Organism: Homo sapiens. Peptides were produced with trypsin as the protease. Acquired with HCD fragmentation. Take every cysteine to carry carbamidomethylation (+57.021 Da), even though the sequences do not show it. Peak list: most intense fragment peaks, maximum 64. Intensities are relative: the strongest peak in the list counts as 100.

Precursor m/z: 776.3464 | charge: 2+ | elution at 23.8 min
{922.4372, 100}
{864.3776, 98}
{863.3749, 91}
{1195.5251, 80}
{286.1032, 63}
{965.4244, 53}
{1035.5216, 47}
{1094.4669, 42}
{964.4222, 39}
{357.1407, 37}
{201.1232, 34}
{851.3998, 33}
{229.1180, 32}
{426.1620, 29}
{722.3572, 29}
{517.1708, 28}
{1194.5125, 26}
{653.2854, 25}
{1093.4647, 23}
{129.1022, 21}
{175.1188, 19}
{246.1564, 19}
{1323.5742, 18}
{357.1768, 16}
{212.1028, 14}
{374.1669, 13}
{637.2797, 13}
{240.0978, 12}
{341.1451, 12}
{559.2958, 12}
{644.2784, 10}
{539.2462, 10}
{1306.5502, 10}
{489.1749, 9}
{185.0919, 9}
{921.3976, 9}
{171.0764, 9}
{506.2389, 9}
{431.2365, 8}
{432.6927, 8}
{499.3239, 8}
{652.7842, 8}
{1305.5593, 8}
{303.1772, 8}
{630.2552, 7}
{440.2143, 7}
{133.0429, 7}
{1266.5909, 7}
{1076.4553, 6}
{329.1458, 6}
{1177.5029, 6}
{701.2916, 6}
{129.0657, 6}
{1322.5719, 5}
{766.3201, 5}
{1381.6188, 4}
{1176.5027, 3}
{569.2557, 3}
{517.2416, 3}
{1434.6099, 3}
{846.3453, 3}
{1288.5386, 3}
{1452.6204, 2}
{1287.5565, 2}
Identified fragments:
* 175.1188 = y1
* 303.1772 = y3
* 431.2365 = y4
* 559.2958 = y5
* 722.3572 = y6
* 851.3998 = y7
* 922.4372 = y8
* 1035.5216 = y9
* 1266.5909 = y11
* 1381.6188 = y12
* 171.0764 = b2
* 286.1032 = b3
* 357.1407 = b4
* 517.1708 = b5
* 630.2552 = b6
* 701.2916 = b7
* 329.1458 = a4
* 489.1749 = a5
* 133.0429 = imm(C(cam))
Top hit: (+26.02)-SGDACIAEYQQAGR
Probability: 90%
Modified residues: an acetaldehyde adduct on the N-terminus
Precursor mass error: -0.1 ppm
Cleavages seen: 11 of 13
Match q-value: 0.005
Source protein: Bifunctional ligase/repressor BirA (birA, P06709)
Residues: 103-116
Stretches of unproven order: S1-G2, A12-G13
Another precursor seems to contribute: VEQTETPEMMEAR, 2+, precursor 775.84. Ions: b2 229.1180, y2 246.1564, b3 357.1768, y4 506.2389, y5 637.2797, y6 766.3201, y7 863.3749, y8 964.4222, y9 1093.4647, y10 1194.5125, y11 1322.5719